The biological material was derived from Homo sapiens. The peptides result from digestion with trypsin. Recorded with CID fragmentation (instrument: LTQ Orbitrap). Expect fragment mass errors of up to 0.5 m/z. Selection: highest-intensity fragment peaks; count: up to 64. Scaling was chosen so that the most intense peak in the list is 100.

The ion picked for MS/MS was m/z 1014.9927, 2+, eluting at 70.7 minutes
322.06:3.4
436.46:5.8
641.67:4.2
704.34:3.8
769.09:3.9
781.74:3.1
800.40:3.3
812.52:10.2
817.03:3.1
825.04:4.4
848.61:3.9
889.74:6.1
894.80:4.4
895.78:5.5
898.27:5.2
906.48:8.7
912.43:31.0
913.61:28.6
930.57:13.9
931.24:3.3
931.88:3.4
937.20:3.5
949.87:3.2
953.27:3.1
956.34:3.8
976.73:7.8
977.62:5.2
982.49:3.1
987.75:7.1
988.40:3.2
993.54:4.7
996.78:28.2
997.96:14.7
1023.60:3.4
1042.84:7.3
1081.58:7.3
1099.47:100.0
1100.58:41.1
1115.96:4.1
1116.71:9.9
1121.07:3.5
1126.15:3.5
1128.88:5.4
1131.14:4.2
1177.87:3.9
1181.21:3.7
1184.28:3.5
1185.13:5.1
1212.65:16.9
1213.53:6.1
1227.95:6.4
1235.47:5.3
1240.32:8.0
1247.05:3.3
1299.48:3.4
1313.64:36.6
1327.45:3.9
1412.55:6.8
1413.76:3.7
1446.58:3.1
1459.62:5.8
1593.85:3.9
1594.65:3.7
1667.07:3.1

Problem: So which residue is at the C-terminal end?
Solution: R, arginine.

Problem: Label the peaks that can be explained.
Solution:
* 436.46 = y3 +FNR
* 812.52 = y6 +DNM[Oxidation]
* 1099.47 = y9 +GET
* 1212.65 = y10 +I
* 1313.64 = y11 +T
* 930.57 = b8
* 987.75 = b9 +G
* 1116.71 = b10 +E
* 1593.85 = b14
* 1081.58 = y9-H2O
* 800.40 = b7-NH3
* 1100.58 = y9 13C
* 1213.53 = y10 13C
* 1594.65 = b14 13C

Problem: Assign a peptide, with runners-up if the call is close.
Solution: ILFNEVTIGETDNM[Oxidation]FNR, probability 0.99

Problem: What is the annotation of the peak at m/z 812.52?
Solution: m/z 812.52 is assigned as y6, that is, the last 6 residues (DNMFNR), charge 1+.

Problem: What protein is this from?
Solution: Beta-mannosidase (MANBA, O00462), residues 109 to 125.